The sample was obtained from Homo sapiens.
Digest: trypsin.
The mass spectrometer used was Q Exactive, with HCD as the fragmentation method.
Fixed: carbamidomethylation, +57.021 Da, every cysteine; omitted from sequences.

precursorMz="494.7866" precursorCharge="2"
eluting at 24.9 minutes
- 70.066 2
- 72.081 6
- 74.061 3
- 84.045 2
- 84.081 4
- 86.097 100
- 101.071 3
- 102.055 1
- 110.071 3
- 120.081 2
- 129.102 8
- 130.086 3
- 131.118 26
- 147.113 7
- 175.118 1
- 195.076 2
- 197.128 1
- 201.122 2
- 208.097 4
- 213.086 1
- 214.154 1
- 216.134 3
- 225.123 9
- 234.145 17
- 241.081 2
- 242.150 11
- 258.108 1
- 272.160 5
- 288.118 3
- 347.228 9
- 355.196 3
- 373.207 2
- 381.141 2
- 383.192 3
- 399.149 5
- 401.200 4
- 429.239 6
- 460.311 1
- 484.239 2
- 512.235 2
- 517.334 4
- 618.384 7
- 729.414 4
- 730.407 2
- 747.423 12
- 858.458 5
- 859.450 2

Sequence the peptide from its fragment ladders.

For precursor m/z 494.7866 and charge 2+: neutral mass 987.559 Da.

Take water plus a proton (19.018) as the start and read the y series from the C-terminus:
y1 147.113: +128.095 = K
y2 234.145: +87.032 = S
y3 347.228: +113.083 = L/I
y4 460.311: +113.083 = L/I
y5 517.334: +57.023 = G
y6 618.384: +101.050 = T
y7 747.423: +129.039 = E
From the last y ion to the intact peptide (MH+): 241.14 = a gap that could be L/I + Q

So far the sequence reads [gap 241.14]ETGLLSK, with masses in place of the unread parts. L stands for leucine or isoleucine, which have the same mass.

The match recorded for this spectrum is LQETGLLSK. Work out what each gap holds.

LQ accounts for the 241.14 gap (calc. 241.143).
The peptide's calculated mass is 987.560 Da.

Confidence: very high, 99%
Peak annotations:
| m/z | ion |
|---|---|
| 147.113 | y1 |
| 234.145 | y2 |
| 347.228 | y3 |
| 460.311 | y4 |
| 517.334 | y5 |
| 618.384 | y6 |
| 747.423 | y7 |
| 242.150 | b2 |
| 129.102 | y1-H2O |
| 130.086 | y1-NH3 |
| 216.134 | y2-H2O |
| 729.414 | y7-H2O |
| 858.458 | y8-NH3 |
| 429.239 | y8-H2O++ |
| 225.123 | b2-NH3 |
| 512.235 | b5-NH3 |
| 214.154 | a2 |
| 201.122 | internal-LS |
| 258.108 | internal-QE |
| 272.160 | internal-TGL |
| 288.118 | internal-ETG |
| 401.200 | internal-ETGL |
| 74.061 | immonium T |
| 84.045 | immonium E-H2O |
| 84.081 | immonium K-NH3 |
| 86.097 | immonium L/I |
| 101.071 | immonium Q |
| 102.055 | immonium E |